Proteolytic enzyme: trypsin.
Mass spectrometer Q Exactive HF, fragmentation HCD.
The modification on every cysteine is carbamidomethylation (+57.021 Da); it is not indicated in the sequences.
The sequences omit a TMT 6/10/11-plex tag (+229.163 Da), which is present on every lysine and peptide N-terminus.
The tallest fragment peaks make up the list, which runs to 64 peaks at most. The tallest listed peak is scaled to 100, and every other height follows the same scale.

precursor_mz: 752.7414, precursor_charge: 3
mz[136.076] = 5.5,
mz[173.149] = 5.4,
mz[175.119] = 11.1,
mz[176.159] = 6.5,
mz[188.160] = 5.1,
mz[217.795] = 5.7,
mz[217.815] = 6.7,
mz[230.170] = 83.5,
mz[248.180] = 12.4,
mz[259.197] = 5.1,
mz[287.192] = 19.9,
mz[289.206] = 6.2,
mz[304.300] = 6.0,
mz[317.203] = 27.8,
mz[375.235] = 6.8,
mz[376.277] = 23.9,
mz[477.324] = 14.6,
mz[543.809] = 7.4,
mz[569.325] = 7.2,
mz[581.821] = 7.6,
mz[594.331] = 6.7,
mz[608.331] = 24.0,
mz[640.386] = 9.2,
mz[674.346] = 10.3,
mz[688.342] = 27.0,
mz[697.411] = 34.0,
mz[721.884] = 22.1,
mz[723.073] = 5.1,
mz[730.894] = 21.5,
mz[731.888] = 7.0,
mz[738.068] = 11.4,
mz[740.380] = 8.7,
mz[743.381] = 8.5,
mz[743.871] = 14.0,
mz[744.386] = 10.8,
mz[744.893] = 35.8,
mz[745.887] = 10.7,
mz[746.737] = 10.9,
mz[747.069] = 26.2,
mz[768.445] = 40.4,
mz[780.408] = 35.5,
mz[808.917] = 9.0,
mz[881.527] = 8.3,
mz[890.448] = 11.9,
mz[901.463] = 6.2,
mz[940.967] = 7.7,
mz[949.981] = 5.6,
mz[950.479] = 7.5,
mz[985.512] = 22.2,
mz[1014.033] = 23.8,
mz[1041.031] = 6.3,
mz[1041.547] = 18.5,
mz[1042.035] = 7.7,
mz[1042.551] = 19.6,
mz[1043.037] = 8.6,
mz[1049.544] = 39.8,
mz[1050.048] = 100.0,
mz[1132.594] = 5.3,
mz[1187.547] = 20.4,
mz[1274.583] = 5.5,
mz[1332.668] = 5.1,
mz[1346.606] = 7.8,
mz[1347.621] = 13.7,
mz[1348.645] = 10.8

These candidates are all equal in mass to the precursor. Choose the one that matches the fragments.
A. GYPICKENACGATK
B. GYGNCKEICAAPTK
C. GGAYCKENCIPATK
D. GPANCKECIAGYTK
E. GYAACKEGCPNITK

(D)
The b and y ion matches total 7 for A, 6 for B, 6 for C, 19 for D and 6 for E.

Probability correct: 99%
Fragment assignments: 136.076 imm. Y, 230.170 whole tag, 259.197 a1, 287.192 b1, 376.277 y1, 477.324 y2, 543.809 b6^2, 569.325 b4, 608.331 b7^2, 640.386 y3, 688.342 b8^2, 697.411 y4, 744.893 b9^2, 746.737 prec-18^3, 747.069 prec-17^3, 768.445 y5, 780.408 b10^2, 808.917 b11^2, 881.527 y6, 890.448 b12^2, 901.463 y11^2, 940.967 b13^2, 985.512 y13^2, 1041.547 y7, 1042.551 y7 M+1